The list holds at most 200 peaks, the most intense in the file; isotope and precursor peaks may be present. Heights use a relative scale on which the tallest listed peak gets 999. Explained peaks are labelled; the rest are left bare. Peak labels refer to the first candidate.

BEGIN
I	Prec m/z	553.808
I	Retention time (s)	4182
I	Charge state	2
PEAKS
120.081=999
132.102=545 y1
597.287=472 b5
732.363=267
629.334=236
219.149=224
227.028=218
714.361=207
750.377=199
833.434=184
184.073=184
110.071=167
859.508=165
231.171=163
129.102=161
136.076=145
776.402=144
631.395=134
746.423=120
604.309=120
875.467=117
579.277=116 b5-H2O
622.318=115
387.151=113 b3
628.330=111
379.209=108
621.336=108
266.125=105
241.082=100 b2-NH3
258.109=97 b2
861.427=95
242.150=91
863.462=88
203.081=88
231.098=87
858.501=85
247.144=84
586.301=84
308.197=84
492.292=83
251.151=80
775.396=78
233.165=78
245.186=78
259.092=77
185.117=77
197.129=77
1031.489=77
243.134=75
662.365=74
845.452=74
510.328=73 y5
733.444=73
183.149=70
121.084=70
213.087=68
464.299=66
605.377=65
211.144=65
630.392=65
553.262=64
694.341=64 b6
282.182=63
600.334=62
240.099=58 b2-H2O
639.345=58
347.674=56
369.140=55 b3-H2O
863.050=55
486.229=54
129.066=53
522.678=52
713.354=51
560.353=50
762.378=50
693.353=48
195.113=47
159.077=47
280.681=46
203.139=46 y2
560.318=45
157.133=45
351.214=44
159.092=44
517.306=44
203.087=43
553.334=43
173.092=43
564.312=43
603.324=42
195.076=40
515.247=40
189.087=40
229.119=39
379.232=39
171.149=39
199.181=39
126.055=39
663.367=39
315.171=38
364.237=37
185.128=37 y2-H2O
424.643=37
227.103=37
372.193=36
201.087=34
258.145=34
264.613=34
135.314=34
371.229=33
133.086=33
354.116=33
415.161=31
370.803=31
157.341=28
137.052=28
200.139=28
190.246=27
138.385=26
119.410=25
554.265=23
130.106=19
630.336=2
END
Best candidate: QEEPLPPLAL
Certainty: near certain
Molecular formula: C51H83N11O16
Theoretical neutral mass: 1105.6019 Da
Intensity explained: 16%
Precursor neutral mass: 1105.601 Da
Residues whose order the peaks leave open: Q1-E2, P4-L5, P7-L8

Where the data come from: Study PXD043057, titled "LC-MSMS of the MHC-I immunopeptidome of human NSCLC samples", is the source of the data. Sample species: Homo sapiens. Proteogenomic study of the MHC class I immunopeptidome of primary non-small cell lung cancer tumors, using sample-specific RNA-seq databases to identify MHC I-associated peptides and classify them as mutated or unmutated tumor antigens. All runs are tumor samples from individual patients, some injected twice, with no treatment or control groups. Sample details: material: lung tumor tissue; clinical group: non-small cell lung carcinoma; extract: MHC class I immunoprecipitation (W6/32), eluted peptides. Measurement was carried out with no protease digestion. Run on orbitrap.